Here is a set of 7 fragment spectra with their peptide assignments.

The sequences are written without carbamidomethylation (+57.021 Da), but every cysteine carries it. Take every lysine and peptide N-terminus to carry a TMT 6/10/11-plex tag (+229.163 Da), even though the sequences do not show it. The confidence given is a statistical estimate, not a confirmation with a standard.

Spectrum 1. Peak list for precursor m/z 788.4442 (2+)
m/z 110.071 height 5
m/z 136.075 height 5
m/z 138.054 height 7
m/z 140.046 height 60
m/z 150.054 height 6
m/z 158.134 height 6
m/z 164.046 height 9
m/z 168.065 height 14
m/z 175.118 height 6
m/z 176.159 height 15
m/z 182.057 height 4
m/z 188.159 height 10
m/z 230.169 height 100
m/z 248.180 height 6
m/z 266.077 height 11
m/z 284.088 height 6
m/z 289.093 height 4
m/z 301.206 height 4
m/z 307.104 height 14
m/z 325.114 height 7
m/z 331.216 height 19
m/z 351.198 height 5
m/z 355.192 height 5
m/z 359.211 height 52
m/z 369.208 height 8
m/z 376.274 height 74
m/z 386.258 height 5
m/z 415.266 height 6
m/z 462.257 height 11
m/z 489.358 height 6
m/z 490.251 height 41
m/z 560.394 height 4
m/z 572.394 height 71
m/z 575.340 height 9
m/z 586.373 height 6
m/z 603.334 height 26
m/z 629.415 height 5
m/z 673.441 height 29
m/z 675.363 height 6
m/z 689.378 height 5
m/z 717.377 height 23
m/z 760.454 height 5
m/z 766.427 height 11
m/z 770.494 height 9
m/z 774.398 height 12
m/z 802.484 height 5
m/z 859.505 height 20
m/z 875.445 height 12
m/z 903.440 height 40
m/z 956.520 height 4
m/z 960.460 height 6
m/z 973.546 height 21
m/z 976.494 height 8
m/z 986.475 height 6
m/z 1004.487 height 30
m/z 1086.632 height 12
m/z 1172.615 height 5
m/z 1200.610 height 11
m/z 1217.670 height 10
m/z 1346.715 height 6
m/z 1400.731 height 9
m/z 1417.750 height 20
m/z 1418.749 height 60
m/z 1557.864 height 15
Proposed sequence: EMLNGETPVK
How sure: 0.99
Identified fragments:
cleaved tag 230.169
y1 376.274
y3 572.394
b1 359.211
b2 490.251
b6 903.440
b7 1004.487
y4 673.441
b3 603.334
b4 717.377
y7 973.546
y6 859.505
a1 331.216
a6 875.445
y8 1086.632
b5 774.398
b9 1200.610
a2 462.257
y9 1217.670
a3 575.340
a7 976.494
b7-H2O 986.475
y5 802.484
a4 689.378
a9 1172.615
y7-NH3 956.520

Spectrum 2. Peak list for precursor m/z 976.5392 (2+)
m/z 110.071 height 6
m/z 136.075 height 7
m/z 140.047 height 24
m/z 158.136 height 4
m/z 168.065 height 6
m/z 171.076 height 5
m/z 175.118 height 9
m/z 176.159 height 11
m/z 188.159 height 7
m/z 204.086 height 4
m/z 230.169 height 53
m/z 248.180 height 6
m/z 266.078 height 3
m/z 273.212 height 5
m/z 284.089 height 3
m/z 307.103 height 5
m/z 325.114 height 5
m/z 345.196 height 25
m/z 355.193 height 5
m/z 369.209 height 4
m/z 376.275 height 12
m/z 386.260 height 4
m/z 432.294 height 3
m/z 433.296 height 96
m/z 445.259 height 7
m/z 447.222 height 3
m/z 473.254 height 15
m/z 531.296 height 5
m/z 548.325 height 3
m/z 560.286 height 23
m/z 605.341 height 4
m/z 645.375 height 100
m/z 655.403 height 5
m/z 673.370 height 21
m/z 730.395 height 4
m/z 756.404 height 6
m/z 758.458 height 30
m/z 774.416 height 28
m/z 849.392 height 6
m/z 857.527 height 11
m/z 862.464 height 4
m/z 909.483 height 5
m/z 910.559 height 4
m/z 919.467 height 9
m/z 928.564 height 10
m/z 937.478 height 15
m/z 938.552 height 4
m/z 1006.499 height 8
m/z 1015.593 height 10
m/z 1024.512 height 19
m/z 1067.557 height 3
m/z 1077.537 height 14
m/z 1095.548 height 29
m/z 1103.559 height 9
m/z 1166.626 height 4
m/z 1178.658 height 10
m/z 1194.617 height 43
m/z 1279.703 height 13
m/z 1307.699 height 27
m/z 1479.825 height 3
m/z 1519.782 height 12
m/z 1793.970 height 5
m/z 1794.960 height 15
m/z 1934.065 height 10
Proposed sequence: DQSLTYSAVLPDGK
How sure: 0.99
Identified fragments:
y4 645.375
y2 433.296
cleaved tag 230.169
b9 1194.617
y5 758.458
b8 1095.548
b5 774.416
b10 1307.699
b1 345.196
b3 560.286
b4 673.370
b7 1024.512
b2 473.254
b6 937.478
b8-H2O 1077.537
y10 1279.703
y1 376.275
b12 1519.782
y6 857.527
y8 1015.593
y9 1178.658
y7 928.564
b6-H2O 919.467
b7-H2O 1006.499
a2 445.259
Imm-Y 136.075
b5-H2O 756.404
y3-NH3 531.296
a6 909.483
a9 1166.626
y7-H2O 910.559
y3 548.325
a8 1067.557
y12 1479.825

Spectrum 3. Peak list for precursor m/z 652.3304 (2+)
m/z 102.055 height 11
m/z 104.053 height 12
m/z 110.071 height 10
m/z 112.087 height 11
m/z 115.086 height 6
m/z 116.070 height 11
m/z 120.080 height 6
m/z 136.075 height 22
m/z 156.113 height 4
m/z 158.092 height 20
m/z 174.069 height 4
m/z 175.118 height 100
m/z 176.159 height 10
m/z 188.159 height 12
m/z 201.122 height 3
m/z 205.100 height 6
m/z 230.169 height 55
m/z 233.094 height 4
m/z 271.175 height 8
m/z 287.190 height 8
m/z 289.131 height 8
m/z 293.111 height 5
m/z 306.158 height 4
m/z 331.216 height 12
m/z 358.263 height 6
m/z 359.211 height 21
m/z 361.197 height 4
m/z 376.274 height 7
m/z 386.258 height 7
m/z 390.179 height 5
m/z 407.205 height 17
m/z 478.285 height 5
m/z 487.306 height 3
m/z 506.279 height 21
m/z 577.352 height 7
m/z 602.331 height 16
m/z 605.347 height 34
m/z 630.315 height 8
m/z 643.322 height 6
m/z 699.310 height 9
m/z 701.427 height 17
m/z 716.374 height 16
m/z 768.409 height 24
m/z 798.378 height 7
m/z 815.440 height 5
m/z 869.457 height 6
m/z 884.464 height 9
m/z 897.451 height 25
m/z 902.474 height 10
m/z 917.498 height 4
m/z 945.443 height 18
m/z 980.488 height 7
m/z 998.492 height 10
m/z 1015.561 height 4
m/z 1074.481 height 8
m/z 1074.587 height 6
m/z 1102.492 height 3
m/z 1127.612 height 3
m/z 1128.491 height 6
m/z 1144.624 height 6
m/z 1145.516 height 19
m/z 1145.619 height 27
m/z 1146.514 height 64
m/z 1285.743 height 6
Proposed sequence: EFVYETMR
How sure: 0.99
Identified fragments:
y1 175.118
cleaved tag 230.169
b3 605.347
b5 897.451
b4 768.409
Imm-Y 136.075
b2 506.279
b1 359.211
y1-NH3 158.092
y7 945.443
y3 407.205
a1 331.216
Imm-M 104.053
Imm-R-NH3 112.087
Imm-E 102.055
b6 998.492
y5 699.310
y2-NH3 289.131
a3 577.352
b6-H2O 980.488
y6 798.378
a5 869.457
Imm-F 120.080
TM-CO internal 205.100
p-H2O 2+ 643.322
y3-NH3 390.179
a2 478.285
YE internal 293.111
TM internal 233.094
y2 306.158

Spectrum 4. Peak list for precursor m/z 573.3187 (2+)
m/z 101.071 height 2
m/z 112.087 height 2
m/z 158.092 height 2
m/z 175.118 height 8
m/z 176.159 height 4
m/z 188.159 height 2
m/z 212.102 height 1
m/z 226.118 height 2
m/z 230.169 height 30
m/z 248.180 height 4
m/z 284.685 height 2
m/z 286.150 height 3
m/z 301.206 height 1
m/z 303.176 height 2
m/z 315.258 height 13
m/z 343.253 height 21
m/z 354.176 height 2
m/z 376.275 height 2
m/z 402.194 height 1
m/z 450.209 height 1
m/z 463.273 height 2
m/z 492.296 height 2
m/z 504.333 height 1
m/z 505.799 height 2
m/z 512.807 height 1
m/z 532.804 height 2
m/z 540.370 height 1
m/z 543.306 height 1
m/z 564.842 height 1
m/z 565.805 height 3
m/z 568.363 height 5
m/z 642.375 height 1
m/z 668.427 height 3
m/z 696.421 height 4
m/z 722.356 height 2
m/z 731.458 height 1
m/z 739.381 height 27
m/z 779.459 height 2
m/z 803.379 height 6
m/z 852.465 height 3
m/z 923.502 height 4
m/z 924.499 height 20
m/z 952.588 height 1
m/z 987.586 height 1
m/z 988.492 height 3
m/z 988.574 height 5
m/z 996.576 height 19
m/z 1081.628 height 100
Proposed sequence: LPQQM(+15.99)QR
How sure: 0.98
Identified fragments:
cleaved tag 230.169
y6-CH4SO 739.381
b1 343.253
a1 315.258
y1 175.118
y6 803.379
b3 568.363
b4 696.421
a4 668.427
y2-NH3 286.150
y2 303.176
Imm-Q 101.071
PQQ internal 354.176
b5-CH4SO 779.459
y1-NH3 158.092
Imm-R-NH3 112.087
y3 450.209
a3 540.370
y6 2+ 402.194

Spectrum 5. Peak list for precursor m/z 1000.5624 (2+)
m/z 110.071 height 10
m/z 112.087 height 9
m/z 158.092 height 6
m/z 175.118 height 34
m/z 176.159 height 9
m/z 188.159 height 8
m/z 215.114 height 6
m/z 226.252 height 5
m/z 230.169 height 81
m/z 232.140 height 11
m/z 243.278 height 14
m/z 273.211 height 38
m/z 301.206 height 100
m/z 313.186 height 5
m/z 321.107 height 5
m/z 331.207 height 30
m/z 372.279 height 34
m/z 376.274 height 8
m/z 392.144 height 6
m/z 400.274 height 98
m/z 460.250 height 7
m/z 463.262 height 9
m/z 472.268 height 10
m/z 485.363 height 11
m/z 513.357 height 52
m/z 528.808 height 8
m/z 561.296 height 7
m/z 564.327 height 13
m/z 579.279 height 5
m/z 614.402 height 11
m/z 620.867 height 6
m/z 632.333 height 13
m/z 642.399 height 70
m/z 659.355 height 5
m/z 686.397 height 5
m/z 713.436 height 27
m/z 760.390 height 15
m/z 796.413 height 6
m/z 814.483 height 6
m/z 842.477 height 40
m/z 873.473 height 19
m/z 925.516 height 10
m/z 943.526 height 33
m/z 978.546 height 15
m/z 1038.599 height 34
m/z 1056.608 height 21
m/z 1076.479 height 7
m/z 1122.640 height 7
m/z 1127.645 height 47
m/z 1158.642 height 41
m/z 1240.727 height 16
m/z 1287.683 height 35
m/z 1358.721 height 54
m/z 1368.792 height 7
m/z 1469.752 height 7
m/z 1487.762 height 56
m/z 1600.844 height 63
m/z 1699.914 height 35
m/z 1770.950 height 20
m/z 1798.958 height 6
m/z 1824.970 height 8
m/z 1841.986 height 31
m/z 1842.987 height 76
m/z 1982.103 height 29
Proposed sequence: AVLEAETLAIQATEVGR
How sure: 0.99
Identified fragments:
b1 301.206
b2 400.274
cleaved tag 230.169
b4 642.399
y15 1600.844
y14 1487.762
y13 1358.721
b3 513.357
b9 1127.645
y11 1158.642
b6 842.477
a1 273.211
y12 1287.683
y16 1699.914
y1 175.118
a2 372.279
b8-H2O 1038.599
b7 943.526
y3 331.207
b5 713.436
b8 1056.608
y8 873.473
b10 1240.727
y7 760.390
y6 632.333
a3 485.363
a4 614.402
y2 232.140
b7-H2O 925.516
Imm-R-NH3 112.087
y5 561.296
y14-H2O 1469.752
y4 460.250
b11 1368.792
a6 814.483
y2-NH3 215.114
y1-NH3 158.092
AIQ internal 313.186

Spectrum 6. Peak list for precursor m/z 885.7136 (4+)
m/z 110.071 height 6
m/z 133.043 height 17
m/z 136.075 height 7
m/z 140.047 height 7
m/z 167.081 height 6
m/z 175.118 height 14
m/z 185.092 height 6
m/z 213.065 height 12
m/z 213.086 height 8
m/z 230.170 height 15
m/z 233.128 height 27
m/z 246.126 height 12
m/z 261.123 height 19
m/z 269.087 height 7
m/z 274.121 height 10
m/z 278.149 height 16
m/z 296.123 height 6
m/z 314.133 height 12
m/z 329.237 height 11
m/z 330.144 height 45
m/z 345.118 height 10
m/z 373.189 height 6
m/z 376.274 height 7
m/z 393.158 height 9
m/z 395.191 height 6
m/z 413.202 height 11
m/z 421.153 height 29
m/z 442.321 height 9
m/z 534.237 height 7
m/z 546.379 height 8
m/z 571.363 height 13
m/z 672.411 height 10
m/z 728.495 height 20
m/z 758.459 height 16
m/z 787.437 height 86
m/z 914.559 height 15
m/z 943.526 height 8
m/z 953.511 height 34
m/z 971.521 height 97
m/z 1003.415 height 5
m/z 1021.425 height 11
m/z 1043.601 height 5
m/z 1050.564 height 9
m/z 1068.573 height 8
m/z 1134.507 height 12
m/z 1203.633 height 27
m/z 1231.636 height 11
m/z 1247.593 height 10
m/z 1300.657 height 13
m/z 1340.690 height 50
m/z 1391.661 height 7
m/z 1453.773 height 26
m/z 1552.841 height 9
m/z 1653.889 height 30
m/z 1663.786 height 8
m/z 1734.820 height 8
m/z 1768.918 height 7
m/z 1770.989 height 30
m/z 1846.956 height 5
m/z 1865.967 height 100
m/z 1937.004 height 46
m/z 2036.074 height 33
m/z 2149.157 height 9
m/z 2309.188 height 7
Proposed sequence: VIETDPSPYCIVAPDTVIHCEGEPVKR
How sure: 0.99
Identified fragments:
y14 1865.967
b7 971.521
b5 787.437
y9 1340.690
y15 1937.004
b7-H2O 953.511
y16 2036.074
y12 1653.889
PYC internal 421.153
PY-CO internal 233.128
y8 1203.633
y10 1453.773
y4 728.495
PY internal 261.123
Imm-C(cam) 133.043
cleaved tag 230.170
y6 914.559
y1 175.118
b3 571.363
CI-CO internal 246.126
TDP internal 314.133
b1 329.237
b9 1231.636
PDTV internal 413.202
b4 672.411
CI internal 274.121
y17 2149.157
b8-H2O 1050.564
b2 442.321
y11 1552.841
b8 1068.573
DP internal 213.086
a7 943.526
y18 2309.188
PYCI internal 534.237
y13 1768.918
b10 1391.661
Imm-Y 136.075
CIV internal 373.189
Imm-H 110.071
PS-H2O internal 167.081
PS internal 185.092
TDP-H2O internal 296.123
y7 1043.601

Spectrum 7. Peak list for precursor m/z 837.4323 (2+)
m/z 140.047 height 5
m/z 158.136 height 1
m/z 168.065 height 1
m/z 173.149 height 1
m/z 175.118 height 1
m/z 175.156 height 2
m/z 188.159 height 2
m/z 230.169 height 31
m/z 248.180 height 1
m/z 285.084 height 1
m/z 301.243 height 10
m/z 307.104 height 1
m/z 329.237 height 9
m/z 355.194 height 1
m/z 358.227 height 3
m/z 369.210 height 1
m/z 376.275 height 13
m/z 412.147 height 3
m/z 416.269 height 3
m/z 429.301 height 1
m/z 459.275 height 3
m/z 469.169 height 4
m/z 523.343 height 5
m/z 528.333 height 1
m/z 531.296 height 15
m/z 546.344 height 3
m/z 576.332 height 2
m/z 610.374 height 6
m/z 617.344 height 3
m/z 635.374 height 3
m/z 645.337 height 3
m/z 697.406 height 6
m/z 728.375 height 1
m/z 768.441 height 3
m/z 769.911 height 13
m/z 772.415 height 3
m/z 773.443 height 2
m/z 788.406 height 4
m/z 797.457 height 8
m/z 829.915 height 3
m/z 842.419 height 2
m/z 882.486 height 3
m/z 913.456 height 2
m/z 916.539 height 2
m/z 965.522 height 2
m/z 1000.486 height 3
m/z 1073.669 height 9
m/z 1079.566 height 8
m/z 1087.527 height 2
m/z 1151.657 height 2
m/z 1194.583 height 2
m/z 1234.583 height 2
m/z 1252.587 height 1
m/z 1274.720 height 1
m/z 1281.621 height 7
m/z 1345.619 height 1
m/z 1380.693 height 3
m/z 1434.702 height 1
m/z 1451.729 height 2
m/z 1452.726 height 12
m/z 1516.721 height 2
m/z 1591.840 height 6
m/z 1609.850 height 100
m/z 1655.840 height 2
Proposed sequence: VSDNM(+15.99)NASSFK
How sure: 0.99
Identified fragments:
cleaved tag 230.169
b3 531.296
y1 376.275
a1 301.243
b1 329.237
y8-CH4SO 1079.566
y10-CH4SO 1281.621
y4 697.406
y3 610.374
y2 523.343
a4 617.344
b4 645.337
b2 416.269
y5 768.441
y6 882.486
b8-CH4SO 1000.486
y7-CH4SO 965.522
b6-CH4SO 842.419
b7-CH4SO 913.456
b10-CH4SO 1234.583
b5-CH4SO 728.375
y10 1345.619

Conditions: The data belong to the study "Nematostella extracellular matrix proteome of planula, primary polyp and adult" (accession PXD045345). Sample: Nematostella vectensis. Protease for the digest: trypsin. For these measurements the instrument was Q Exactive.